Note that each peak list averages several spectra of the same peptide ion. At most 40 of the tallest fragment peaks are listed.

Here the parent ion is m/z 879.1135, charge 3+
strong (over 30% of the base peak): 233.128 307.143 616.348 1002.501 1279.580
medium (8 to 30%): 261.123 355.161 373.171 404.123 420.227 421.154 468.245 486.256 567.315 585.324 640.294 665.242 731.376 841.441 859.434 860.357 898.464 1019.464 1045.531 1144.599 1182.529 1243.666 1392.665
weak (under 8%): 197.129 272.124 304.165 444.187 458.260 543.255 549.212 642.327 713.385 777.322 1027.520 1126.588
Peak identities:
- 197.129: PV internal
- 233.128: PY-CO internal
- 261.123: PY internal
- 272.124: b(3)
- 304.165: GFV internal
- 307.143: y(2)
- 355.161: b(4)-H2O
- 373.171: b(4)
- 404.123: C[+57.0215]GAD internal
- 420.227: y(3)
- 421.154: PYC[+57.0215] internal
- 458.260: a(5)
- 468.245: b(5)-H2O
- 486.256: b(5)
- 549.212: PYC[+57.0215]GA internal
- 567.315: b(6)-H2O
- 585.324: b(6)
- 616.348: y(5)
- 640.294: y(11)++
- 713.385: b(7)
- 731.376: y(6)
- 841.441: b(8)
- 859.434: y(8)
- 898.464: b(9)
- 1019.464: y(9)
- 1027.520: b(10)-H2O
- 1045.531: b(10)
- 1126.588: b(11)-H2O
- 1144.599: b(11)
- 1182.529: y(10)
- 1243.666: b(12)
- 1279.580: y(11)
- 1392.665: y(12)
What it could be:
1. AAETLVQQGFVVLPYC[+57.0215]GADPVLC[+57.0215]K 99%
Modified residues: carbamidomethylation on C16 and carbamidomethylation on C23
Calculated mass: 2634.3186 Da
Intensity explained: 89%
Source protein: Thiazole synthase (thiG, P30139)
Position in protein: 115-138

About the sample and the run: This sample is of Escherichia coli origin. The method of fragmentation was HCD.